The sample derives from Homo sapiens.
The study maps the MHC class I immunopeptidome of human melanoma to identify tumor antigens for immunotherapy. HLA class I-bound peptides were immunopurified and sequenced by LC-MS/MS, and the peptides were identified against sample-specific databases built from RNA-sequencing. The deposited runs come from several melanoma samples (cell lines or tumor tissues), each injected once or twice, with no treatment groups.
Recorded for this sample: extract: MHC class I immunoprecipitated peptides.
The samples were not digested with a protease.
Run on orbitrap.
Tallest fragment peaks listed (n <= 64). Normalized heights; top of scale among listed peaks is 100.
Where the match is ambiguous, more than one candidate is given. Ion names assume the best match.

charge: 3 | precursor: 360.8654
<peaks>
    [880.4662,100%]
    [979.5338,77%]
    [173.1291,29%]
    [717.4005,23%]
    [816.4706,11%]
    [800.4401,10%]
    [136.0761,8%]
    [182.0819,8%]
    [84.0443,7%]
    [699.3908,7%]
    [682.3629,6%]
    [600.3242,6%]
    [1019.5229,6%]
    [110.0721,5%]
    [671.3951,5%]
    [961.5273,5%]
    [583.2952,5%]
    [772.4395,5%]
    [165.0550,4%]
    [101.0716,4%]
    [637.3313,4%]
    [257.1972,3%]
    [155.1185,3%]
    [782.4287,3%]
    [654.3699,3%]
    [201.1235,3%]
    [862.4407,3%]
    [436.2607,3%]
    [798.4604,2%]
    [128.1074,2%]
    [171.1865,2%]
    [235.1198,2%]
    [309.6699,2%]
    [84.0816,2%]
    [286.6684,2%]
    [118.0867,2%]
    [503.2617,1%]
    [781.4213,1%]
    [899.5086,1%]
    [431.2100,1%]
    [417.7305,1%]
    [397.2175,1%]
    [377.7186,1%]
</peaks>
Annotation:
y1 +Y	182.0819
y5	637.3313
y6^2 +R	397.2175
y7 +S	880.4662
y8 +V	979.5338
b2 +TV	201.1235
b6	671.3951
b7 +E	800.4401
b8 +V	899.5086
y8-H2O	961.5273
b6-NH3	654.3699
b7-H2O	782.4287
a2	173.1291
a7	772.4395
imm E-H2O	84.0443
imm Y	136.0761
Peptide call: TVSRAREVY (0.99)
Molecular formula: C46H77N15O15 | Matched intensity: 71% | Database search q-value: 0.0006 | From protein: Disks large-associated protein 1 (DLGAP1, O14490) | Location: 284-292 | Neutral mass: 1079.574 Da | Order taken from the database: A5-R6